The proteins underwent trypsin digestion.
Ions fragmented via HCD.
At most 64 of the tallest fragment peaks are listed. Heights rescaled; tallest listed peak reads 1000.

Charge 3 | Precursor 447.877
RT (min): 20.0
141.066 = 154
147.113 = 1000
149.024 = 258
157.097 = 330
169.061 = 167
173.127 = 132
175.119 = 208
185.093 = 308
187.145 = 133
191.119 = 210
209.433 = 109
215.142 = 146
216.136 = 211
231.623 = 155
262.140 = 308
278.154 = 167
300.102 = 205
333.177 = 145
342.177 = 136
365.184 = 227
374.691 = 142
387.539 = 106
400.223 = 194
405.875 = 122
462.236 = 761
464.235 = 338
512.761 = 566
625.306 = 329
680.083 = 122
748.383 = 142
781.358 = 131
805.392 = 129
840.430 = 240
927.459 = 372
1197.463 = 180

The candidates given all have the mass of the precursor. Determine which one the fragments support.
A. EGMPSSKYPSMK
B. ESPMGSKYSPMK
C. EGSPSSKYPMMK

Candidate A: EGMPSSKYPSMK.

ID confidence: 99%
Assigned peaks:
m/z 147.113: y1
m/z 278.154: y2
m/z 365.184: y3
m/z 462.236: y4
m/z 231.623: y4(2+)
m/z 625.306: y5
m/z 840.430: y7
m/z 927.459: y8
m/z 464.235: y8(2+)
m/z 512.761: y9(2+)
m/z 342.177: y9(3+)
m/z 169.061: b2-H2O
m/z 300.102: b3-H2O
m/z 157.097: internal PS-CO
m/z 185.093: internal PS
m/z 216.136: internal SK